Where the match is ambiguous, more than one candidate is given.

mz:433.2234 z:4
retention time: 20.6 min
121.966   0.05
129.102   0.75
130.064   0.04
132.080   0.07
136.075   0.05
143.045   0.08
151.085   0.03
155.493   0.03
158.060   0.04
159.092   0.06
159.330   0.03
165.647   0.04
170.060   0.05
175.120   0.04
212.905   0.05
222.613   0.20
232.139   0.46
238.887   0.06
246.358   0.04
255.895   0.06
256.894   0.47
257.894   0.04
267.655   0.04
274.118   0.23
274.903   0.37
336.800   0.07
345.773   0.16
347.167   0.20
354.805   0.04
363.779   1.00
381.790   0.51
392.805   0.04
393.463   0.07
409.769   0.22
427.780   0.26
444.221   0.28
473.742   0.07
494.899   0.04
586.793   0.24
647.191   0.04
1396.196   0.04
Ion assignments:
175.120,y1+ +R
232.139,y2+ +G
347.167,y3+ +N(+0.98)
444.221,y4+ +P
222.613,y4++
473.742,y8++
586.793,y10++ +PE
274.118,a2+
159.092,W immonium
Proposed peptides:
#1 DWKKPEC(+57.02)TIKPN(+0.98)GR, probability 90%
Theoretical neutral mass: 1728.8617 Da; Mass error: +1.6 ppm; Bonds covered: 6 of 13; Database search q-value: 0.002; Source protein: Retinoic acid receptor responder protein 2 (Rarres2, Q5BK77); Position in protein: 83-96

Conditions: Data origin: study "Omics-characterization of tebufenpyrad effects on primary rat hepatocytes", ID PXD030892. The biological material was derived from Rattus norvegicus. Recorded for this sample: treatment: vehicle (DMSO); dose: 0 µM (1% DMSO); time: 24 h. The protein sample was treated with trypsin for digestion. Instrument | Q Exactive.